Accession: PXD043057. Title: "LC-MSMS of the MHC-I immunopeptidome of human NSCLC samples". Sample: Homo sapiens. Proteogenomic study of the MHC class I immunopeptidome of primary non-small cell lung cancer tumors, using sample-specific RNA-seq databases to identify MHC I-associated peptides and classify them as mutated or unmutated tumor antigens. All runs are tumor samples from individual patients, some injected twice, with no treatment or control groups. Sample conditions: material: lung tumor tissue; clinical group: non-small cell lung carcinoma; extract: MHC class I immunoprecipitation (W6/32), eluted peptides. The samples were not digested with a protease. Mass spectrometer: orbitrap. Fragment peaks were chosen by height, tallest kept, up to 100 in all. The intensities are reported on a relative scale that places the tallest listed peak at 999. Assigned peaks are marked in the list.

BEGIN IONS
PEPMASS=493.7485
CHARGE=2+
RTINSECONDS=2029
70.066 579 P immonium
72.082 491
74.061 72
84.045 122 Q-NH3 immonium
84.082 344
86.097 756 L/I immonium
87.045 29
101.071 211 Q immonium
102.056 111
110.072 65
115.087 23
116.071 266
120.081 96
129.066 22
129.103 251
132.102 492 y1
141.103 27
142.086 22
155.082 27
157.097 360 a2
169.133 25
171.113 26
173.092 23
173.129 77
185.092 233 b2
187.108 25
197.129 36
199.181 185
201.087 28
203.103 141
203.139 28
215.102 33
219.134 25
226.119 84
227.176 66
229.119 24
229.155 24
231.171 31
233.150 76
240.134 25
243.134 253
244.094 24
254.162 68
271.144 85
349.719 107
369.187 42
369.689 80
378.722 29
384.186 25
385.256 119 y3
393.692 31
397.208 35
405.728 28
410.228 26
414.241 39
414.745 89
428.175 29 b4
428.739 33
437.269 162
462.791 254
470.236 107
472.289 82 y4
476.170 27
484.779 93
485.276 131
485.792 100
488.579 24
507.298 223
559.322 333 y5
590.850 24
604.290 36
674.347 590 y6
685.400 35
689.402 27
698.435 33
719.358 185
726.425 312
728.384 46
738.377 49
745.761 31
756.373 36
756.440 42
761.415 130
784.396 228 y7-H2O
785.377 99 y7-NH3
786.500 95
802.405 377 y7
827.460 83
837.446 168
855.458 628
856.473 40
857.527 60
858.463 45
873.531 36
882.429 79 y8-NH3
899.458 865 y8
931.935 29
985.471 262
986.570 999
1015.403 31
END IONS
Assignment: SPQDSSPRL
Assignment confidence: highly likely
PTMs: none
Elemental formula: C40H67N13O16
Backbone bonds with an ion: 7 of 8
Protein: Nuclear factor 1 B-type (NFIB, O00712)
Organism: Homo sapiens